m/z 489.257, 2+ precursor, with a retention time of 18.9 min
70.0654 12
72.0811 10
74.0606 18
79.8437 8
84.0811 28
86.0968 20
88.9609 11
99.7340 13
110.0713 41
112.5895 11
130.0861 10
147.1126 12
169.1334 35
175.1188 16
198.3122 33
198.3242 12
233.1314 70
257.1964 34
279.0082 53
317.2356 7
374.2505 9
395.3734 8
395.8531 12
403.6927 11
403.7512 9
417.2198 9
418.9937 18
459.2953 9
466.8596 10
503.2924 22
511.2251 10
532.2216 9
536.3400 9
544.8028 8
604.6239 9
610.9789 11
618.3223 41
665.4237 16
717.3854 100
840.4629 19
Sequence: M[+15.9949]IVDEAKR
Reliability: 99%
Modifications: oxidation on M1
Formula: C40H72N12O14S
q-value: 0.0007
From protein: T-complex protein 1 subunit epsilon (G4VF75)
Position in protein: 398-405
Measured neutral mass: 976.499 Da
Assignments: 175.12 [y1 +R], 374.25 [y3 +AK], 503.29 [y4 +E], 618.32 [y5 +D], 717.39 [y6 +V], 233.13 [a2], 72.08 [Imm-V], 84.08 [Imm-K-NH3], 86.10 [Imm-L/I]

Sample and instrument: The analysed material came from Schistosoma mansoni. Recorded for this sample: material: esophageal fragment of adult worm; time: adult, 45 days after mouse infection. Digestion protease: trypsin. Spectra from Q Exactive HF.